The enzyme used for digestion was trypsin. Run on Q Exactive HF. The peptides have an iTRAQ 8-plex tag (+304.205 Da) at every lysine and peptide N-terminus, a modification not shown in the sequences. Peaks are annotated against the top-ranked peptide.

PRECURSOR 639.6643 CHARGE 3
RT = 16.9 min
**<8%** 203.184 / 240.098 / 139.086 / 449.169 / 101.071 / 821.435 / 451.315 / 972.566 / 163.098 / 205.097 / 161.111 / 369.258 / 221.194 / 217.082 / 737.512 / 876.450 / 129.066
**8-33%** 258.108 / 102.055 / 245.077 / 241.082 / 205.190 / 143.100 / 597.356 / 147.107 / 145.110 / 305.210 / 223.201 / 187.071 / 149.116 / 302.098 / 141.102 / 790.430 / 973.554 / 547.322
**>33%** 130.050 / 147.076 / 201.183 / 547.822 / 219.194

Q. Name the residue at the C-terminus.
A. Q (glutamine).

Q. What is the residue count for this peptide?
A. Residue count: 11.

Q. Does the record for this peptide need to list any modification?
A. No reportable modification.

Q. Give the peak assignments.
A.
147.076 → y1
737.512 → b1
369.258 → b1 2+
547.822 → b4 2+
597.356 → b5 2+
821.435 → b9 2+
129.066 → y1-H2O
130.050 → y1-NH3
258.108 → y2-H2O
187.071 → int GE
205.097 → int FG
217.082 → int ED-CO
245.077 → int ED
302.098 → int GED
449.169 → int FGED
101.071 → imm Q
102.055 → imm E
305.210 → tag ion

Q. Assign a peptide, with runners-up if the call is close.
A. KQNDVFGEDEQ
Reliability: 0.99

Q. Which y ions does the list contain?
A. y1.